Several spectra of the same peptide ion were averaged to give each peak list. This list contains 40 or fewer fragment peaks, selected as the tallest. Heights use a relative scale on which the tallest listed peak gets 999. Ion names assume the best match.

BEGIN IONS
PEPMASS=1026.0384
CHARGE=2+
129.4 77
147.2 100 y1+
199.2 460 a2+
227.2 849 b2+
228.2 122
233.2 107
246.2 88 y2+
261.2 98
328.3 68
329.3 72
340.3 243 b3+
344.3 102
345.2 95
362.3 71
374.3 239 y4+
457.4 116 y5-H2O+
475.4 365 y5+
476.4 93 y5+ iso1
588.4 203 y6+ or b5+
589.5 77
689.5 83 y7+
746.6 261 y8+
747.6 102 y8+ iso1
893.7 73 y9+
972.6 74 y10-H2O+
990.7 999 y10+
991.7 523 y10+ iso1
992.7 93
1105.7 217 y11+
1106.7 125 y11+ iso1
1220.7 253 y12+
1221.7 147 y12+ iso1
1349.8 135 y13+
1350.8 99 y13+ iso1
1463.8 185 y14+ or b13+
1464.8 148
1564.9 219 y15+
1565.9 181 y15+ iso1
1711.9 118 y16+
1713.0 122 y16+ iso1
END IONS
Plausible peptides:
* ILIFTNEDDPFGTITGAVK (high)
Molecular formula: C94H147N21O30
Matched intensity: 86%
Cleavages seen: 14 of 18

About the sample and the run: Source organism: Zea mays. Method used for fragmentation: HCD. Low-resolution MS/MS; allow 0.5 m/z on fragment masses.